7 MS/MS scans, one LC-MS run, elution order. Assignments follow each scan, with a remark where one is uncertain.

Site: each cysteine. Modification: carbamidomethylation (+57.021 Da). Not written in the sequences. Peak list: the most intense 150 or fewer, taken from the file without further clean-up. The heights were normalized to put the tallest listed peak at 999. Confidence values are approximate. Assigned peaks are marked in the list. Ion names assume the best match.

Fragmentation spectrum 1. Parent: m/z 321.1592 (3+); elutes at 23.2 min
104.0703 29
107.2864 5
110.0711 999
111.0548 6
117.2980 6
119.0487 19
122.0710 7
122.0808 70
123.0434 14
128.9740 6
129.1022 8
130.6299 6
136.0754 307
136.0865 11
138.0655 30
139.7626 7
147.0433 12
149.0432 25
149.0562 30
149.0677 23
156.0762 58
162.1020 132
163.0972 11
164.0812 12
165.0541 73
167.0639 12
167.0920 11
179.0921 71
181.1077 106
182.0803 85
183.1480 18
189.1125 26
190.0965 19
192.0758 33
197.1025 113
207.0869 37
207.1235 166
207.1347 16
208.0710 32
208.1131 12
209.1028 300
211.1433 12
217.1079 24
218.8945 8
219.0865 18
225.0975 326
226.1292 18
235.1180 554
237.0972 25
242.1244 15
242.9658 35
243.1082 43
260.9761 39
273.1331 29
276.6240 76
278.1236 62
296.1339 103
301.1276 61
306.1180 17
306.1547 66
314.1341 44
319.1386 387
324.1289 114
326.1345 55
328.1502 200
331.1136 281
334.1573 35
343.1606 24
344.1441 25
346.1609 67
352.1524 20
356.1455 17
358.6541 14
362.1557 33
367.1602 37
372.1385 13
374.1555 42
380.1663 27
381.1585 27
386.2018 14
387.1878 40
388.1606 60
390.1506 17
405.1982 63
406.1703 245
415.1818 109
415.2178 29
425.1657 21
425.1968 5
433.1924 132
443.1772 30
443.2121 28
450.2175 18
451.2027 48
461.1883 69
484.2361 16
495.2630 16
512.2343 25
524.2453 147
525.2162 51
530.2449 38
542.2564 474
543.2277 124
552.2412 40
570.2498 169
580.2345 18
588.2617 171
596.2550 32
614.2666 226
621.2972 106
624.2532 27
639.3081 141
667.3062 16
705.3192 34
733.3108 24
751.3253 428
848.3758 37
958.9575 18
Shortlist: unknown
Measured neutral mass: 960.456 Da

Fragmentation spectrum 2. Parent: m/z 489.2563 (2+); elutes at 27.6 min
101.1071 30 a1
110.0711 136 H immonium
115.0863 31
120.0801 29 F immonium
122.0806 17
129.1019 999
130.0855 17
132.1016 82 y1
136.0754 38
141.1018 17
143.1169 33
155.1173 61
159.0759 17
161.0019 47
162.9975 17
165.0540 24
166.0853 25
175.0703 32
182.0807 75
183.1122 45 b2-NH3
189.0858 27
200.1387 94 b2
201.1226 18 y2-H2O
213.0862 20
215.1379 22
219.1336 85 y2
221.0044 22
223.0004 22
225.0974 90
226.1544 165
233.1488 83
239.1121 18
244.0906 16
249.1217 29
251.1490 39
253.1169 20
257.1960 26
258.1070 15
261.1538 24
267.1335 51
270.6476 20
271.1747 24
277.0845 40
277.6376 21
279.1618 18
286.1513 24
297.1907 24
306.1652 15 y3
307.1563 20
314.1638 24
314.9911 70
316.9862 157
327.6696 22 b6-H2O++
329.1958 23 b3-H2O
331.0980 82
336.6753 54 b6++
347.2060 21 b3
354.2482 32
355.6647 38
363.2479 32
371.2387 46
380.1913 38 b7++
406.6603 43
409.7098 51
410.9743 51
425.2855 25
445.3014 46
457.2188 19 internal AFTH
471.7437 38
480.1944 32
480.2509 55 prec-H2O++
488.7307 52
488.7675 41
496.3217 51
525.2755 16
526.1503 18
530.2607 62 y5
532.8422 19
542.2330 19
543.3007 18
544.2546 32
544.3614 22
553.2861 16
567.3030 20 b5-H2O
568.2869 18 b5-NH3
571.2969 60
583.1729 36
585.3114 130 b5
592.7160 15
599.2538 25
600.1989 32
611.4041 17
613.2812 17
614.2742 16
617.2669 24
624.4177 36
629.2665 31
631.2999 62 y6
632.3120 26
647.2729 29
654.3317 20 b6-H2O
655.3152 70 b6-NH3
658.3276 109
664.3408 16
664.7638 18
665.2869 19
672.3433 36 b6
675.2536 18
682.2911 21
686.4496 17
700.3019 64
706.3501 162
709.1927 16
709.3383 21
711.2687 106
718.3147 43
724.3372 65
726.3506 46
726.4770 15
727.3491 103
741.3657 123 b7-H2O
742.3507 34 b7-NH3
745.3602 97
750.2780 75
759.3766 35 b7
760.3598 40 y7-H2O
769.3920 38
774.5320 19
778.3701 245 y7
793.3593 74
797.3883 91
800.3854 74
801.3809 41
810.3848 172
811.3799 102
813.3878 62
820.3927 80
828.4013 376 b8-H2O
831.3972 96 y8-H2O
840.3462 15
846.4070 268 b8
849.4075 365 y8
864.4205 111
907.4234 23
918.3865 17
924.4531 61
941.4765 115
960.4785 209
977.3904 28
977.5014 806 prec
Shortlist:
1. KAFTHSSSL: probable, 95%
Measured neutral mass: 976.498 Da

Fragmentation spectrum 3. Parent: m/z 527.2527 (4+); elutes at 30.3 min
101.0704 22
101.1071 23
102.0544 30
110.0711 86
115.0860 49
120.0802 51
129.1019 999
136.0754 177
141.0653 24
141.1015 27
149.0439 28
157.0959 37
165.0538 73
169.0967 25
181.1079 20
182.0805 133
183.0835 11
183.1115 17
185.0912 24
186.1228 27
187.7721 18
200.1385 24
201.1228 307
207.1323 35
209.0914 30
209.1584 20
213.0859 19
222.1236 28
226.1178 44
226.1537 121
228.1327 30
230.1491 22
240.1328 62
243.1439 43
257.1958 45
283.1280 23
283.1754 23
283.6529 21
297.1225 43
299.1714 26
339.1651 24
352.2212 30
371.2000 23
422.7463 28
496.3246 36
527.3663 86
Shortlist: no reliable match
Measured neutral mass: 2104.982 Da

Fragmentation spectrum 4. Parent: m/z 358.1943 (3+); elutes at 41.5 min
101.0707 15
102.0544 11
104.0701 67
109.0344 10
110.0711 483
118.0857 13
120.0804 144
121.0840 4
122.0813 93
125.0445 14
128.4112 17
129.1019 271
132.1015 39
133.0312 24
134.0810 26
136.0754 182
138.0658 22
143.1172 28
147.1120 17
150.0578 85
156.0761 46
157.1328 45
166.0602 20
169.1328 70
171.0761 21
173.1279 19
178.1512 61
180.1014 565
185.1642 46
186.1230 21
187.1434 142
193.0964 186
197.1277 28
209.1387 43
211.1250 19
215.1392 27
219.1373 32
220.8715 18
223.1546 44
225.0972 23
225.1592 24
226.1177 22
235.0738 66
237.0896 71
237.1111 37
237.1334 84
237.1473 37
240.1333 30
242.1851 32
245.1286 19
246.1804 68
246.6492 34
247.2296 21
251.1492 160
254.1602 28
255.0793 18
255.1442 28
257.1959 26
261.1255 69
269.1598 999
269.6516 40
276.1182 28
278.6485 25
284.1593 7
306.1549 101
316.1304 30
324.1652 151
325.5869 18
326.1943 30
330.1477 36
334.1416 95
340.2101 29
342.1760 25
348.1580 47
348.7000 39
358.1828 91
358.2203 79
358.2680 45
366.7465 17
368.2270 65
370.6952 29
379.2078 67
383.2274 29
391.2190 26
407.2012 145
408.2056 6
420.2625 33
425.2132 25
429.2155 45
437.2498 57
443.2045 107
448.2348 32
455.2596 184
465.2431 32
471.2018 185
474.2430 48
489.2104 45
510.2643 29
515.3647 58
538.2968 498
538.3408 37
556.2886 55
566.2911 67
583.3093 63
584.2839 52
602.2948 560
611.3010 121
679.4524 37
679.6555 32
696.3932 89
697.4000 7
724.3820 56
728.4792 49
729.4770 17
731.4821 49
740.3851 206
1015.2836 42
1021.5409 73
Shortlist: none found
Measured neutral mass: 1071.561 Da

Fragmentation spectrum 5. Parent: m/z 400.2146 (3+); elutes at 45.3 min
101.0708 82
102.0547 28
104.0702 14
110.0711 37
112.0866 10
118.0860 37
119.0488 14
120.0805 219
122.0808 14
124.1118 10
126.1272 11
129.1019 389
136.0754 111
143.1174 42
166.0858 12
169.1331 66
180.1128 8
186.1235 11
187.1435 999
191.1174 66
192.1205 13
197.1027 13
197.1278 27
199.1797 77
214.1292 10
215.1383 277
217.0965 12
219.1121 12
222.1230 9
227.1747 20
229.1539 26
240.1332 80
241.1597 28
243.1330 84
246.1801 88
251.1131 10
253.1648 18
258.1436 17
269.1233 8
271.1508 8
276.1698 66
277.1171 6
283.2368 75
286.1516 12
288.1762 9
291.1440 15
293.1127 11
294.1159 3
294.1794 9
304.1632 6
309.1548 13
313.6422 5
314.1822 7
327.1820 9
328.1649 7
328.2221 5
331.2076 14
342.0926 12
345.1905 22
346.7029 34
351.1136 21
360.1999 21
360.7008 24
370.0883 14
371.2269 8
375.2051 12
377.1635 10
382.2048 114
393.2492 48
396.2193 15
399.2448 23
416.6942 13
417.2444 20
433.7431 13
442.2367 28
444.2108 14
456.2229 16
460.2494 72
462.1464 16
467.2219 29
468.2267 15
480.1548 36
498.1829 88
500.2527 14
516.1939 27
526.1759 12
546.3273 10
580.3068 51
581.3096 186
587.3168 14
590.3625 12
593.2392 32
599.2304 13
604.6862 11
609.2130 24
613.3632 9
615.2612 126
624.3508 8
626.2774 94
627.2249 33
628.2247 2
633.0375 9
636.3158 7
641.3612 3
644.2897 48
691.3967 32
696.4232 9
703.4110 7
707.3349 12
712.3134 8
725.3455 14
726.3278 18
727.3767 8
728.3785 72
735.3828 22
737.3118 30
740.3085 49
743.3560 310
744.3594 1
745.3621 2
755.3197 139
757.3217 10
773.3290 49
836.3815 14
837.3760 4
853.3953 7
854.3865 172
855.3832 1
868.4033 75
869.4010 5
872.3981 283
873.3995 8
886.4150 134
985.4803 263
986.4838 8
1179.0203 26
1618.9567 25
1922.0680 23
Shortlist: unknown
Measured neutral mass: 1197.622 Da

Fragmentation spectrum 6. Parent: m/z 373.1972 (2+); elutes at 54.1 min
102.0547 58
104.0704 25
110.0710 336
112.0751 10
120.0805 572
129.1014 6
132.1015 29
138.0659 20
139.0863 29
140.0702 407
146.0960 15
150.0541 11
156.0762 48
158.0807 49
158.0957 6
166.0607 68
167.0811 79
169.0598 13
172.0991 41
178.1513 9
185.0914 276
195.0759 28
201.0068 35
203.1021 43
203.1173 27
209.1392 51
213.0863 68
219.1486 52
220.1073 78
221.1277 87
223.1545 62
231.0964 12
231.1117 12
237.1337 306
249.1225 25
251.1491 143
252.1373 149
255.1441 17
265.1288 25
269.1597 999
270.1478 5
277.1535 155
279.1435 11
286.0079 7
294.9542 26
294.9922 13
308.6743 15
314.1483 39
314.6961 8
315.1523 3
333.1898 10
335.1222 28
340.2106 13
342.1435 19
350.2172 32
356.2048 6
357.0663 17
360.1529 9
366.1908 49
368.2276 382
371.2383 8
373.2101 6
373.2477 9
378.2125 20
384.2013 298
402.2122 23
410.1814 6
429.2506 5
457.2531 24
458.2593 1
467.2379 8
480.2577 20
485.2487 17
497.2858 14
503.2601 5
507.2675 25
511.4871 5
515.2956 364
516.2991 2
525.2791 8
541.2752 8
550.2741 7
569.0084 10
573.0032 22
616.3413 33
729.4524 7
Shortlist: unidentified
Measured neutral mass: 744.380 Da

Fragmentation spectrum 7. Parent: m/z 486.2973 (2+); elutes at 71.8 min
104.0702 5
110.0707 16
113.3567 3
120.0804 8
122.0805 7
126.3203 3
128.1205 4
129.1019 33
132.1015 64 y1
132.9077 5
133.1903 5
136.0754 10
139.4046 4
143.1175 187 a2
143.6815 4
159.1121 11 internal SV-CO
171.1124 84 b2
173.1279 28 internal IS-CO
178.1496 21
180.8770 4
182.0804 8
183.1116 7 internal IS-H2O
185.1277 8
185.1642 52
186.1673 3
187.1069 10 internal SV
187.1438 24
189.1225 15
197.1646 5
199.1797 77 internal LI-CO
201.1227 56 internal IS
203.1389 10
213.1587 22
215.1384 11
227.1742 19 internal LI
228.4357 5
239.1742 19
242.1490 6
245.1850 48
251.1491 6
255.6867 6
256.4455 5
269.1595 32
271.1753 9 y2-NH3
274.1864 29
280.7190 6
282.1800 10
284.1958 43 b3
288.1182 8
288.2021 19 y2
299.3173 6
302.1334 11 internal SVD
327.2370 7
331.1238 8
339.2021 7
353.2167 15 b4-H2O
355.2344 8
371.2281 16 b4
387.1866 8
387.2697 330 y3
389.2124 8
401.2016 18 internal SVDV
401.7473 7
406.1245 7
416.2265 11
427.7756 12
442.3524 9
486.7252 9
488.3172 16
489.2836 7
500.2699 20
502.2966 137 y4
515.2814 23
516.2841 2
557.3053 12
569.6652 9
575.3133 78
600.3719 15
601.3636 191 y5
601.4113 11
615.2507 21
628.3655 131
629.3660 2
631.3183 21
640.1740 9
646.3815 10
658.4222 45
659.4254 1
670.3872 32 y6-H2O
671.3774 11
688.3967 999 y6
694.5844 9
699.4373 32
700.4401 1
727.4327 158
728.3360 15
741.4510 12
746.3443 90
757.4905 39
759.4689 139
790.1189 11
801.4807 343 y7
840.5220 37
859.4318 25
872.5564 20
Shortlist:
1. GLISVDVRI: confident, 99%
Source protein: General transcription factor 3C polypeptide 1 (GTF3C1, Q12789); Measured neutral mass: 970.580 Da

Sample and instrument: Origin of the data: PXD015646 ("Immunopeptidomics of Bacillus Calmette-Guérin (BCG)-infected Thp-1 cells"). No protease step here; the peptides were measured undigested. The peptides were measured on Orbitrap Fusion Lumos.